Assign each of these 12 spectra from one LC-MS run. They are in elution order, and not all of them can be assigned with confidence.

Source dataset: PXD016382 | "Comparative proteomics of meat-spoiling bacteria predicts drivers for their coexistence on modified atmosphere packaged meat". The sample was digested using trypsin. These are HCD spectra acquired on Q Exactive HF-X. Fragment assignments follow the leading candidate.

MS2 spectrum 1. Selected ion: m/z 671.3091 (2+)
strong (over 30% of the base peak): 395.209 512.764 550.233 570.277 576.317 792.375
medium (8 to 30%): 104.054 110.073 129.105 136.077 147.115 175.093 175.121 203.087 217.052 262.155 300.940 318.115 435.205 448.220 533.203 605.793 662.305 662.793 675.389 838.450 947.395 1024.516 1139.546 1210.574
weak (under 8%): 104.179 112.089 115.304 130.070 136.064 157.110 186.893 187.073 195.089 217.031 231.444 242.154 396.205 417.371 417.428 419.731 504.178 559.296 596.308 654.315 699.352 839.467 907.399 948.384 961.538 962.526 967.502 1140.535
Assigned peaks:
175.12  y1 +R
395.21  y3 +YG
792.38  y7
907.40  y8 +D
435.21  b3 +RYD
550.23  b4 +D
947.40  b8
157.11  y1-18
533.20  b4-17
662.31  precursor-18^2+
662.79  precursor-17^2+
112.09  immonium R-17
136.08  immonium Y
Proposed peptide: RYDDPQGDYGR - possible, 45%
Observed mass: 1340.604 Da

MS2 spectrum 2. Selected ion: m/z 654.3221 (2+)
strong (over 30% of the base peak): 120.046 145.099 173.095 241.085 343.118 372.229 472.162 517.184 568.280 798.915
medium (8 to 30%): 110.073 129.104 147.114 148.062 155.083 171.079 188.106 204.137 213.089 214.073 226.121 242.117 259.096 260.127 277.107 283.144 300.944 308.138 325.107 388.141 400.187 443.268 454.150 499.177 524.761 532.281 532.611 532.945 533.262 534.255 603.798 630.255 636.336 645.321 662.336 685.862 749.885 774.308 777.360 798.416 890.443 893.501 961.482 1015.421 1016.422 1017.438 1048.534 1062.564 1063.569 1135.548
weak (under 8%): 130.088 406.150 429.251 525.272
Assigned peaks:
147.11  y1 +K
662.34  y5
777.36  y6 +D
890.44  y7 +I
961.48  y8 +A
524.76  y9^2+ +S
1135.55  y10 +S
568.28  y10^2+
603.80  y11^2+ +A
173.10  b2 +TA
260.13  b3 +S
129.10  y1-18
130.09  y1-17
155.08  b2-18
242.12  b3-18
400.19  b5-18
145.10  a2
645.32  precursor-18^2+
110.07  immonium H
Proposed peptide: TASSAIDH(+57.02)AYSK - unlikely, 30%
Observed mass: 1306.630 Da

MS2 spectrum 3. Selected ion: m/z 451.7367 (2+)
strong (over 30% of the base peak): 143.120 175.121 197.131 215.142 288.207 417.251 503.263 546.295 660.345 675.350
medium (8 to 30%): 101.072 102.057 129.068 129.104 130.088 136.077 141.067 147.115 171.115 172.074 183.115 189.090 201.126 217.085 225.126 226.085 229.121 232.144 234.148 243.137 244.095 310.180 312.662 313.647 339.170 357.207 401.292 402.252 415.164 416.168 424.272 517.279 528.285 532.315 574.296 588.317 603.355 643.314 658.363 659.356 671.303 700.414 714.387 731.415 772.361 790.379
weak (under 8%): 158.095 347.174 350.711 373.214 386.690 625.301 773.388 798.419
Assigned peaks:
175.12  y1 +R
288.21  y2 +L
417.25  y3 +E
546.30  y4 +E
660.35  y5 +N
243.14  b2 +EL
158.10  y1-17
528.29  y4-18
643.31  y5-17
225.13  b2-18
339.17  b3-18
102.06  a1
215.14  a2
Proposed peptide: ELNEELR - probable, 90%
Mods: none
Mass error: +9.2 ppm
Explained intensity: 35%
Bonds covered: 5 of 6
Observed mass: 901.459 Da

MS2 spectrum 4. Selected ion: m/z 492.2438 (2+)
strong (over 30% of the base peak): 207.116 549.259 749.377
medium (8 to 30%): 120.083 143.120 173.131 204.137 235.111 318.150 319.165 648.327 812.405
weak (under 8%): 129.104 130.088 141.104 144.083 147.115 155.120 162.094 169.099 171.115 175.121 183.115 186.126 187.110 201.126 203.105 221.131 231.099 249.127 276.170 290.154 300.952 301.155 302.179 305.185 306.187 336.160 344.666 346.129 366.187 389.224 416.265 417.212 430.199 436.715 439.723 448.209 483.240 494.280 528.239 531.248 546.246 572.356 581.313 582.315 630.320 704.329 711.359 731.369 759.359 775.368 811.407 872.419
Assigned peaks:
147.12  y1 +K
204.14  y2 +G
319.17  y3 +N(+0.98)
448.21  y4 +E
549.26  y5 +T
648.33  y6 +V
749.38  y7 +T
235.11  b2 +SF
336.16  b3 +T
129.10  y1-18
130.09  y1-17
186.13  y2-18
187.11  y2-17
301.16  y3-18
430.20  y4-18
531.25  y5-18
630.32  y6-18
731.37  y7-18
366.19  y7-18^2+
439.72  y8-18^2+
318.15  b3-18
207.12  a2
483.24  precursor-18^2+
173.13  internal-TV-28
183.12  internal-TV-18
201.13  internal-TV
203.11  internal-TE-28
221.13  internal-FT-28
231.10  internal-TE
249.13  internal-FT
346.13  internal-TEN(+0.98)
120.08  immonium F
Proposed peptide: SFTVTEN(+0.98)GK - confident, 99%
Mods: deamidation on N7
Mass error: +12.5 ppm
Explained intensity: 75%
Bonds covered: 7 of 8
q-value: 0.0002
Observed mass: 982.473 Da

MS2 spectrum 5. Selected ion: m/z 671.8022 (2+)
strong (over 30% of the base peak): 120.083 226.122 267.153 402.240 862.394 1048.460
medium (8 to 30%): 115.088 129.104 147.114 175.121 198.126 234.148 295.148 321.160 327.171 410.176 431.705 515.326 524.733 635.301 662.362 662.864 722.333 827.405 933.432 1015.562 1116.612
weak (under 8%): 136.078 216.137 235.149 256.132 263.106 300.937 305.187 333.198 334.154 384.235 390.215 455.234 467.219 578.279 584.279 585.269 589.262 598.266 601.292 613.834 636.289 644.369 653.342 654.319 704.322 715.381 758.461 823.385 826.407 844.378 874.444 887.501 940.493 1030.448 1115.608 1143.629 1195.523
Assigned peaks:
175.12  y1 +R
390.22  y4 +SGA
578.28  y6 +GM
635.30  y7 +G
722.33  y8 +S
862.39  y10 +GT(-18.01)
431.71  y10^2+
933.43  y11 +A
467.22  y11^2+
1048.46  y12 +D
524.73  y12^2+
1195.52  y13 +F
598.27  y13^2+
295.15  b2 +FF
410.18  b3 +D
704.32  y8-18
844.38  y10-18
1030.45  y12-18
589.26  y13-18^2+
267.15  a2
263.11  internal-FD
120.08  immonium F
Proposed peptide: FFDAGT(-18.01)SGGMSGAR - possible, 60%
Observed mass: 1341.590 Da

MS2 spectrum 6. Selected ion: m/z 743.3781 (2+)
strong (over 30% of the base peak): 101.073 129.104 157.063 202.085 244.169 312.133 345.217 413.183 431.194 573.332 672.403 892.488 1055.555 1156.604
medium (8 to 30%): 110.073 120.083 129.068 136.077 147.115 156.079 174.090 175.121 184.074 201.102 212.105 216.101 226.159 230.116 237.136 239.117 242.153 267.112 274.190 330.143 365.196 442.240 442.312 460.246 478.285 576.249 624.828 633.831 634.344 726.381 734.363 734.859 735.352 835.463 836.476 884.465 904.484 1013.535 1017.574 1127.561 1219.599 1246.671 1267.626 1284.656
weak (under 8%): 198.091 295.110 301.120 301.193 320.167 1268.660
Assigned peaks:
147.12  y1 +K
244.17  y2 +P
345.22  y3 +T
460.25  y4 +D
573.33  y5 +L
672.40  y6 +V
835.46  y7 +Y
892.49  y8 +G
1055.56  y9 +Y
1156.60  y10 +T
1284.66  y11 +Q
202.09  b2 +(+57.02)-GS
330.14  b3 +Q
431.19  b4 +T
129.10  y1-18
226.16  y2-18
442.24  y4-18
1267.63  y11-17
633.83  y11-18^2+
184.07  b2-18
312.13  b3-18
413.18  b4-18
576.25  b5-18
174.09  a2
734.36  precursor-18^2+
734.86  precursor-17^2+
198.09  internal-SQ-18
212.11  internal-QT-18
216.10  internal-SQ
230.12  internal-QT
320.17  internal-GYV
101.07  immonium Q
136.08  immonium Y
Proposed peptide: (+57.02)-GSQTYGYVLDTPK - likely, 75%
Observed mass: 1484.742 Da

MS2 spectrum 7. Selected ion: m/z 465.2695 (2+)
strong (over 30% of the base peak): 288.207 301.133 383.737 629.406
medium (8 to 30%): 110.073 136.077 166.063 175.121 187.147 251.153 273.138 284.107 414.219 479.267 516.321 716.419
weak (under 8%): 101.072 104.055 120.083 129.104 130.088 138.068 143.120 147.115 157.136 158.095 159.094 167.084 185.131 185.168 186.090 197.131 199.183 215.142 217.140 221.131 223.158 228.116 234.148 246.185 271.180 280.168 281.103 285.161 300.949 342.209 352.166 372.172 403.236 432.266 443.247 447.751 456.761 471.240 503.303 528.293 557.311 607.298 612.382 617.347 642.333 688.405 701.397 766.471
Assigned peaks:
175.12  y1 +R
288.21  y2 +L
403.24  y3 +D
516.32  y4 +L
629.41  y5 +L
766.47  y6 +H
383.74  y6^2+
301.13  b2 +YH
414.22  b3 +L
642.33  b5 +LD
158.10  y1-17
271.18  y2-17
612.38  y5-17
273.14  a2
456.76  precursor-17^2+
223.16  internal-HL-28
251.15  internal-HL
342.21  internal-LLD
479.27  internal-HLLD
110.07  immonium H
136.08  immonium Y
Proposed peptide: YHLLDLR - confident, 99%
Mods: none
Mass error: +12.2 ppm
Explained intensity: 69%
Bonds covered: 6 of 6
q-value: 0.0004
Observed mass: 928.524 Da

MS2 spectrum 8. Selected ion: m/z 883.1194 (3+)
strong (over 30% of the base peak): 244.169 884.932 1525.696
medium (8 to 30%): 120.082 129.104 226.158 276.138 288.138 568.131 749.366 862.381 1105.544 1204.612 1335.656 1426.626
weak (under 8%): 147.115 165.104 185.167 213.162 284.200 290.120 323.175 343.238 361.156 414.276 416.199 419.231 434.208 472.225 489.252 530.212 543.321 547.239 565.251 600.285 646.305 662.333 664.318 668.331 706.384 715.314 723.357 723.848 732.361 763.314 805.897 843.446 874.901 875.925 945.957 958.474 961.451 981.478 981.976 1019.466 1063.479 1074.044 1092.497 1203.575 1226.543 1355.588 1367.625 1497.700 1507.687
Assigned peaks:
1019.47  y9
945.96  y18^2+
981.48  y19^2+ +A
213.16  b2 +IV
284.20  b3 +A
185.17  a2
981.98  y19^2+ 13C
Proposed peptide: IVAAM(+15.99)ALAGSEN(+0.98)SLVLAHAAYDETGR - possible, 50%
Observed mass: 2646.336 Da

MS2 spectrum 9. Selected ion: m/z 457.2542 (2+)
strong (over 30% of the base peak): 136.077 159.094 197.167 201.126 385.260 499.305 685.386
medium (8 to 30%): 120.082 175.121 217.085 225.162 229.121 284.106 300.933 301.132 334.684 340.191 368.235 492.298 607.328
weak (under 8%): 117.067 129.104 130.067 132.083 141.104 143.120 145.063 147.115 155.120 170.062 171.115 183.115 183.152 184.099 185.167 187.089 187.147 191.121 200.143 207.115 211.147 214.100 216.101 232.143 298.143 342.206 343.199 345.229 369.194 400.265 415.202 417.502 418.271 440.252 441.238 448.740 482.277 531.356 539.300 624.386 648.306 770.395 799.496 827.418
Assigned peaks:
175.12  y1 +R
385.26  y3 +PI
499.31  y4 +N
685.39  y5 +W
343.20  y5^2+
229.12  b2 +N(+0.98)L
415.20  b3 +W
368.24  y3-17
482.28  y4-17
334.68  y5-17^2+
201.13  a2
448.74  precursor-17^2+
183.15  internal-PI-28
211.15  internal-PI
301.13  internal-WN
159.09  immonium W
Proposed peptide: N(+0.98)LWNPIR - probable, 90%
Mods: deamidation on N1
Mass error: +13.2 ppm
Explained intensity: 60%
Bonds covered: 4 of 6
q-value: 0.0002
Observed mass: 912.494 Da

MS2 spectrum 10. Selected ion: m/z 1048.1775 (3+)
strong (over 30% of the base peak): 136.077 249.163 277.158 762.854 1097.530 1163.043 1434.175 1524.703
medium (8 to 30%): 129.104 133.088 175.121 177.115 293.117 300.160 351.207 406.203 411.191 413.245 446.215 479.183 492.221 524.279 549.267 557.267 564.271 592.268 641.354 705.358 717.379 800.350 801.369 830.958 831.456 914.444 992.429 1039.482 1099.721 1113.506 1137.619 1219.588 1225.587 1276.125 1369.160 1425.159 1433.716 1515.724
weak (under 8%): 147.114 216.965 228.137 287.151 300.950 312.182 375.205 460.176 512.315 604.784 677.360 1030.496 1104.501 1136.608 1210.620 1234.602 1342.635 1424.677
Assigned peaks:
175.12  y1 +R
312.18  y2 +H
557.27  y4 +MN
800.35  y6 +NE
1097.53  y9 +PTV
549.27  y9^2+
1225.59  y10 +Q
1524.70  y13 +PSD
762.85  y13^2+
992.43  y17^2+
1113.51  y19^2+ +EI
1163.04  y20^2+ +V
1219.59  y21^2+ +L
1276.13  y22^2+ +L
1369.16  y24^2+ +N(+0.98)A
277.16  b2 +IY
406.20  b3 +E
592.27  b5 +N(+0.98)A
705.36  b6 +L
492.22  y8-17^2+
604.78  y10-17^2+
1104.50  y19-18^2+
1424.68  y25-18^2+
1425.16  y25-17^2+
249.16  a2
564.27  a5
677.36  a6
293.12  internal-YE
300.16  internal-N(+0.98)AL
413.25  internal-N(+0.98)ALL
460.18  internal-TEND
479.18  internal-YEN(+0.98)A
136.08  immonium Y
Proposed peptide: IYEN(+0.98)ALLVEITENDPSDQPTVNEMNHR - probable, 95%
Mods: deamidation on N4
Mass error: +17.4 ppm
Explained intensity: 67%
Bonds covered: 14 of 26
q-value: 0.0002
Observed mass: 3141.511 Da

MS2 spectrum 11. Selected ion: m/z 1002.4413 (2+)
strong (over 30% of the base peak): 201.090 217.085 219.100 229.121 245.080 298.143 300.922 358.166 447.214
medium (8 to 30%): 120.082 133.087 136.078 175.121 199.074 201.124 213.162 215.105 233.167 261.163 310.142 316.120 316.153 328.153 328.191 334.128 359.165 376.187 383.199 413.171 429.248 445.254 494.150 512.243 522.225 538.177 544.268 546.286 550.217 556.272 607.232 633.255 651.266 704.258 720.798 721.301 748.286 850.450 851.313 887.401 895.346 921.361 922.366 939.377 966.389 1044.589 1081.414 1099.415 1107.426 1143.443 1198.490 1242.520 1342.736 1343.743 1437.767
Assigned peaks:
219.10  y2 +EA
334.13  y3 +D
447.21  y4 +L
546.29  y5 +V
328.15  b3 +ETP
1143.44  b10
1242.52  b11 +V
201.09  y2-18
316.12  y3-18
310.14  b3-18
939.38  b8-18
298.14  internal-VDT-18
316.15  internal-VDT
328.19  internal-VLD
358.17  internal-LDE
120.08  immonium F
Proposed peptide: ETPTELDFADVDTVLDEA and an aluminium ion in place of three protons (+23.958 Da), position not fixed by the fragments - possible, 40%
Observed mass: 2002.868 Da

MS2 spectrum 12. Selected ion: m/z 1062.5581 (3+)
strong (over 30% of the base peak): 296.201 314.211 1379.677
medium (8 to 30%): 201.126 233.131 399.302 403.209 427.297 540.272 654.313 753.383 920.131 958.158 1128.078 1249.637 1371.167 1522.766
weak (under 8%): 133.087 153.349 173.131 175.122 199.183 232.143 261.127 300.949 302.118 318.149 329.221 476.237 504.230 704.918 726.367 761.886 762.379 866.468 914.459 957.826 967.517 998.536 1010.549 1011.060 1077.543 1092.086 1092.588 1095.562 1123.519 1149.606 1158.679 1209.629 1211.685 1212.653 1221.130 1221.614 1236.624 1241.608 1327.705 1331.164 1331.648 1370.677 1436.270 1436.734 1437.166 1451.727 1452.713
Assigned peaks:
175.12  y1 +R
232.14  y2 +G
403.21  y4 +GN
540.27  y5 +H
654.31  y6 +N
753.38  y7 +V
866.47  y8 +L
967.52  y9 +T
1209.63  y11 +NQ
1451.73  y13 +NQ
726.37  y13^2+
1522.77  y14 +A
761.89  y14^2+
1077.54  y19^2+
1128.08  y20^2+ +T
1221.13  y21^2+ +W
1249.64  y22^2+ +G
1331.16  y23^2+ +Y
1379.68  y24^2+ +P
957.83  y25^3+ +L
201.13  b2 +LS
314.21  b3 +I
427.30  b4 +L
1436.73  b12
1370.68  y24-18^2+
1371.17  y24-17^2+
296.20  b3-18
173.13  a2
399.30  a4
233.13  internal-PY-28
261.13  internal-PY
318.15  internal-PYG
504.23  internal-PYGW
958.16  y25^3+ 13C
Proposed peptide: LSILPYGWTFEELLANQNQTLVNHGNGR selected as M+1 - confident, 99%
Mods: none
Explained intensity: 74%
Bonds covered: 20 of 27
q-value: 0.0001
Observed mass: 3184.652 Da (M+1 peak)